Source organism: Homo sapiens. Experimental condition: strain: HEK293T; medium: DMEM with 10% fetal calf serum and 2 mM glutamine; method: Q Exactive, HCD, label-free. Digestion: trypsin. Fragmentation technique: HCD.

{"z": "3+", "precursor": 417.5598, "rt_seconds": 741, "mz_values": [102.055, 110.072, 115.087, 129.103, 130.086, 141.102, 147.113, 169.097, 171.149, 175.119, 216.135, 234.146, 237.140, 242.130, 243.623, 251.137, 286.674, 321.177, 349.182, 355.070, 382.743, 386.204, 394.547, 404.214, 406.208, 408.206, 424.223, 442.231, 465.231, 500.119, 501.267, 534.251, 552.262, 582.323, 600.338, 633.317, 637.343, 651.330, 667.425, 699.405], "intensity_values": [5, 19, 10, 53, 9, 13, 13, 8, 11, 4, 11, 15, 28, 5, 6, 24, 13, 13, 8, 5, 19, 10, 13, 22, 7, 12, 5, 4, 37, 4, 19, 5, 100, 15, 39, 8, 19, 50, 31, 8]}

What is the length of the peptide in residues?
13 residues long.

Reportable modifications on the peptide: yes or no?
No.

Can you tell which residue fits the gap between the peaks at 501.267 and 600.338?
Between the peaks lies a gap of 99.071, matching valine (V), for which the residue mass is 99.068.

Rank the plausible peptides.
SKTSPVVSGSSSK
Conf.: high, 99%

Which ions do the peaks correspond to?
| m/z | ion |
|---|---|
| 129.10 | y1-H2O+ |
| 130.09 | y1-NH3+ |
| 147.11 | y1+ |
| 216.14 | b2+ |
| 234.15 | y2+ |
| 242.13 | b5-H2O++ |
| 251.14 | b5++ |
| 321.18 | y3+ |
| 386.20 | b4-H2O+ |
| 404.21 | b4+ |
| 408.21 | y4+ |
| 465.23 | y5+ |
| 501.27 | b5+ |
| 534.25 | y6-H2O+ |
| 552.26 | y6+ |
| 582.32 | y12++ |
| 600.34 | b6+ |
| 633.32 | y7-H2O+ |
| 651.33 | y7+ |
| 699.41 | b7+ |